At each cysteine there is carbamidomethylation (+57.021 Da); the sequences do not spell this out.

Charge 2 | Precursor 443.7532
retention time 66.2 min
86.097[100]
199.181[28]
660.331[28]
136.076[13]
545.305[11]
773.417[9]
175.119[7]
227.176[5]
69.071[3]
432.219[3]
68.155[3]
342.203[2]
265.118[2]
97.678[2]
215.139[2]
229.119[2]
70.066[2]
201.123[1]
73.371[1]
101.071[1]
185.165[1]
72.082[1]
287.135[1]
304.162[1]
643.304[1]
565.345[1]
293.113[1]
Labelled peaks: {"y_1 +R": 175.119, "y_2 +E": 304.162, "y_3 +Q": 432.219, "y_4 +L": 545.305, "y_5 +D": 660.331, "y_6 +L": 773.417, "b_2 +IL": 227.176, "b_3 +D": 342.203, "y_2-NH3": 287.135, "y_5-NH3": 643.304, "a_2": 199.181, "internal-LD-CO": 201.123, "internal-LD": 229.119, "immonium L/I": 86.097, "immonium Q": 101.071}
Proposed peptide: ILDLQER, 0.99
Mass error: -0.2 ppm; Matched intensity: 86%; Cleavages seen: 6 of 6; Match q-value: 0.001; From protein: SAM-dependent MTase RsmB/NOP-type domain-containing protein (LtaPh_1712800, A0A640KE08); Location: 470-476; Protein's organism: Leishmania tarentolae; Neutral mass: 885.492 Da; Order taken from the database: none

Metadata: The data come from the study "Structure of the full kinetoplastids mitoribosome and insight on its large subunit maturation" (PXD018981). Organisms in this study: Leishmania tarentolae and Trypanosoma cruzi cruzi. Proteolysis was carried out with trypsin. Note that the data were acquired on Q Exactive with HCD fragmentation.